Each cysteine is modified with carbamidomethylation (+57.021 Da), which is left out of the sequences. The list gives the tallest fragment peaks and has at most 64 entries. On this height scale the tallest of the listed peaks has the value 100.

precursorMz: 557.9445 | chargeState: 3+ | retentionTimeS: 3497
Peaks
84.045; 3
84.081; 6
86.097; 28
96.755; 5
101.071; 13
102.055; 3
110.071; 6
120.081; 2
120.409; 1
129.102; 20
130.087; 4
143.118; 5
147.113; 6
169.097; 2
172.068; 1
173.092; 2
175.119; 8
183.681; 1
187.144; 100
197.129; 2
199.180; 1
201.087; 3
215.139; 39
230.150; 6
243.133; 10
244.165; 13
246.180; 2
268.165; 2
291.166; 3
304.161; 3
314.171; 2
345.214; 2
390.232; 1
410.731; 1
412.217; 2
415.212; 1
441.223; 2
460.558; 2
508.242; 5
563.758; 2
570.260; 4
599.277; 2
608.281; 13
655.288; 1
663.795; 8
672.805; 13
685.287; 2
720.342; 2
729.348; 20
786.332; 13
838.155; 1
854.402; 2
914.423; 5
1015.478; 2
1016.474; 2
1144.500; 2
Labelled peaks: 187.144 (a2) | 215.139 (b2) | 86.097 (immonium L/I) | 729.348 (y12²⁺) | 786.332 (y6) | 672.805 (y11²⁺) | 608.281 (y10²⁺) | 243.133 (LE internal) | 175.119 (y1) | 663.795 (y11-H2O²⁺) | 110.071 (immonium H) | 84.081 (immonium K-NH3) | 230.150 (TK internal) | 508.242 (y8²⁺) | 914.423 (y7) | 570.260 (y4) | 84.045 (immonium E-H2O) | 304.161 (y2) | 201.087 (EA internal) | 102.055 (immonium E) | 720.342 (y12-H2O²⁺) | 685.287 (y5) | 563.758 (y9-H2O²⁺) | 1016.474 (y8 iso1) | 441.223 (y3) | 599.277 (y10-H2O²⁺) | 314.171 (LEA internal) | 197.129 (b2-H2O) | 173.092 (EA-CO internal) | 1015.478 (y8) | 1144.500 (y9)
Top candidate: TLLEAETKTDEHER (almost certain)
Calculated mass: 1670.8111 Da
Error: +0.3 ppm
Share of listed intensity explained: 77%
Bond coverage: 12 of 13
Protein: Tropomyosin (TRIADDRAFT_60383, B3S827)
Location: 70-83
Observed mass: 1670.812 Da
Order not fixed by the main ion series: T1-L2

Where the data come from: The biological source of the sample is Trichoplax sp. H2. Sample details: material: whole animals. Protease: trypsin. Tandem mass spectra were obtained on Q Exactive by means of HCD fragmentation.